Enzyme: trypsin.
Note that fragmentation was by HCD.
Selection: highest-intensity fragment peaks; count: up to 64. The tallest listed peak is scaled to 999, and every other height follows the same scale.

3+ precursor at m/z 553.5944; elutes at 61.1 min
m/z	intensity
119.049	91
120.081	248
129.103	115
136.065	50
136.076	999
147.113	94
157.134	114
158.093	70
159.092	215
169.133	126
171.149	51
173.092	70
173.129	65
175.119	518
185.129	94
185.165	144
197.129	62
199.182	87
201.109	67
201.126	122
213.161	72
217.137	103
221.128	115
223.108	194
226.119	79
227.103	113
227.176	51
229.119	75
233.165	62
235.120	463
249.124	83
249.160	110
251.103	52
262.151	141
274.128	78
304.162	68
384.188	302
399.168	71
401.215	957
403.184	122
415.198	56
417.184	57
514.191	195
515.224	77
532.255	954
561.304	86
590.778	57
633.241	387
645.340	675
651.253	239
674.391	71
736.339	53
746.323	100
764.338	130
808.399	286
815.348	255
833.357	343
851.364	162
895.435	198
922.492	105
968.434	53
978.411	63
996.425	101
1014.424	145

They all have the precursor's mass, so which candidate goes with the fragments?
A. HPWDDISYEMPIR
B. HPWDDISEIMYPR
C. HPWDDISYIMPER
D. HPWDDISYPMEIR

Choice C, HPWDDISYIMPER.

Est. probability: 0.99
Labelled peaks: 136.076 [Y immonium], 158.093 [y1-NH3], 159.092 [W immonium], 175.119 [y1], 201.109 [y3^2], 223.108 [internal SY-CO], 227.103 [internal PE], 229.119 [internal DI], 235.120 [b2], 251.103 [internal SY], 304.162 [y2], 384.188 [y3-NH3], 399.168 [internal PWD], 401.215 [y3], 403.184 [b3-H2O], 417.184 [b7-H2O^2], 514.191 [internal PWDD], 515.224 [y4-NH3], 532.255 [y4], 633.241 [b5-H2O], 645.340 [y5], 651.253 [b5], 736.339 [a6], 746.323 [b6-H2O], 764.338 [b6], 808.399 [y6], 833.357 [b7-H2O], 851.364 [b7], 895.435 [y7], 996.425 [b8-H2O], 1014.424 [b8]